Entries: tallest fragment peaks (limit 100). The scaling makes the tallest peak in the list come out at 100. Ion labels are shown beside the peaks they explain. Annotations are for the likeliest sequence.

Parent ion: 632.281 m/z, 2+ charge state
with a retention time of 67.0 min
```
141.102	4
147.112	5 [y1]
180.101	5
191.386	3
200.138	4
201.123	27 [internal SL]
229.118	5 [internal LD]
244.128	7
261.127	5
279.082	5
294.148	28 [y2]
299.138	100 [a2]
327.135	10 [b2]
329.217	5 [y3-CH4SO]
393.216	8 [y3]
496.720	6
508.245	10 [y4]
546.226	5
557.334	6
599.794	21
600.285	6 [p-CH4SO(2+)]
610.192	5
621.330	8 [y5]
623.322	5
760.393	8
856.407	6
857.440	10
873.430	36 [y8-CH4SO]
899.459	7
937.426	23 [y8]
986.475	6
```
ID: YYNDSLDVM[+15.9949]K (prob. 99%)
Mods: oxidation on M9
Protein: Hypthetical protein (Bd2100, Q6MLB4)
Protein positions: 418-427
Taxon: Bdellovibrio bacteriovorus
Neutral mass: 1262.547 Da
Order not fixed by the main ion series: N3-S5

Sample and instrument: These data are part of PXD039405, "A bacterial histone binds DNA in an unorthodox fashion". Recorded for this sample: organism: Bdellovibrio bacteriovorus; material: cells; extract: whole cell extract; method: Q Exactive, HCD, 120 min gradient. Proteins were cut into peptides with trypsin. Fragmentation | HCD.